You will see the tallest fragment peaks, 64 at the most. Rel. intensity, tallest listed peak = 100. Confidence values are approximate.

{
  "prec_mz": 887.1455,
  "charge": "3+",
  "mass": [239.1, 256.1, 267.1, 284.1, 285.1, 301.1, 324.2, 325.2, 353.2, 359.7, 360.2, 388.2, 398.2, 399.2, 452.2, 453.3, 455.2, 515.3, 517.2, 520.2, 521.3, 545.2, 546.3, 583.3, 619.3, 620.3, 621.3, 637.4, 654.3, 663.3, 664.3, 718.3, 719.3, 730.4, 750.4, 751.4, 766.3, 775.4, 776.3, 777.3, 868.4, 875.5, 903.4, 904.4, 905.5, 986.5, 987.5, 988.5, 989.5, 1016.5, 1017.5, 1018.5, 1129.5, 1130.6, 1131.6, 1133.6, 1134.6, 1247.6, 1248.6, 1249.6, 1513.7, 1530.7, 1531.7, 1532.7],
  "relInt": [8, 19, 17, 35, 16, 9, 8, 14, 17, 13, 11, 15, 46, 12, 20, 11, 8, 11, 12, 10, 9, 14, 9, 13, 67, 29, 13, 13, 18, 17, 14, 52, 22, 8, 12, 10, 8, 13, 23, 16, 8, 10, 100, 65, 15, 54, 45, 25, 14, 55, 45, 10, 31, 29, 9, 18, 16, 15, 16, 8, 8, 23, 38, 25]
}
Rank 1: HEPVGVVGQIIPWNFPLLMQAWK (0.99)
Modified residues: none; Elemental formula: C128H191N31O29S; Precursor mass error: +0.1 ppm; Explained intensity: 55%; Bond coverage: 13 of 22; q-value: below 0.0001; Protein match: Aldehyde dehydrogenase (Acceptor) (Tery_2599, Q111M9); Protein's organism: Trichodesmium erythraeum
Matched peaks: b_9+ at 903.4 | b_6+ at 619.3 | b_9+ 13C at 904.4 | b_10+ at 1016.5 | y_8+ at 986.5 | b_7+ at 718.3 | b_10+ 13C at 1017.5 | b_11+ at 1129.5 | b_6+ 13C at 620.3 | y_6+ at 776.3 | y_12+ at 1530.7 | b_7+ 13C at 719.3 | b_9++ at 452.2 | y_9+ at 1133.6 | y_5+ at 663.3 | b_2+ at 267.1 | b_22-NH3++ or b_22-H2O++ at 1248.6 | b_8++ at 388.2 | y_10+ at 1247.6 | b_8+ at 775.4 | b_7++ at 359.7 | y_4-NH3+ at 515.3 | b_5+ at 520.2 | y_12++ at 766.3 | a_2+ at 239.1 | y_12-NH3+ at 1513.7

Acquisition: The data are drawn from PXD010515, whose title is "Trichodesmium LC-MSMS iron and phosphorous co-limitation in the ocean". Source species: Trichodesmium erythraeum IMS101. Proteins extracted, embedded in polyacrylamide tube gel, reduced, alkylated, trypsin digested, peptides extracted; label-free LC-MS/MS on Orbitrap Fusion. Sample details: strain: IMS101. The sample was digested using trypsin. The measurements were made on Orbitrap Fusion. MS2 resolution: low (0.5 m/z tolerance).